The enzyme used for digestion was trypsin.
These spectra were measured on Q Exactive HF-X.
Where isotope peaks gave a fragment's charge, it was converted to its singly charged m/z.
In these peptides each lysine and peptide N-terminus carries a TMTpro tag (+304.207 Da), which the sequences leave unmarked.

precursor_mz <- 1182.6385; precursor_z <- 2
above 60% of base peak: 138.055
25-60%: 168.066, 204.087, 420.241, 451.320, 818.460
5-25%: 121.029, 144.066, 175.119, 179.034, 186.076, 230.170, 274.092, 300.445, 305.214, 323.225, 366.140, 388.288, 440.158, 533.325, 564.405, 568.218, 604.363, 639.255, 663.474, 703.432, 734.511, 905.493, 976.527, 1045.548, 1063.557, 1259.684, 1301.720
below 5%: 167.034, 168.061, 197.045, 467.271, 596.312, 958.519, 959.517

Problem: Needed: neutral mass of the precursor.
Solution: (m/z − 1.00728) × 2 = 2363.262 Da.

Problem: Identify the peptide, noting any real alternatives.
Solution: DLAVDSASPVY[Phospho]QAVIK (confidence 0.99)

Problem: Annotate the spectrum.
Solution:
m/z 305.214: intact tag
m/z 420.241: b1
m/z 440.158: int. PVY[Phospho]
m/z 451.320: y1
m/z 533.325: b2
m/z 564.405: y2
m/z 568.218: int. PVY[Phospho]Q
m/z 604.363: b3
m/z 639.255: int. PVY[Phospho]QA
m/z 663.474: y3
m/z 703.432: b4
m/z 734.511: y4
m/z 818.460: b5
m/z 905.493: b6
m/z 958.519: b7-18
m/z 959.517: b7-18 iso1
m/z 976.527: b7
m/z 1045.548: b8-18
m/z 1063.557: b8
m/z 1259.684: b10
m/z 1301.720: y8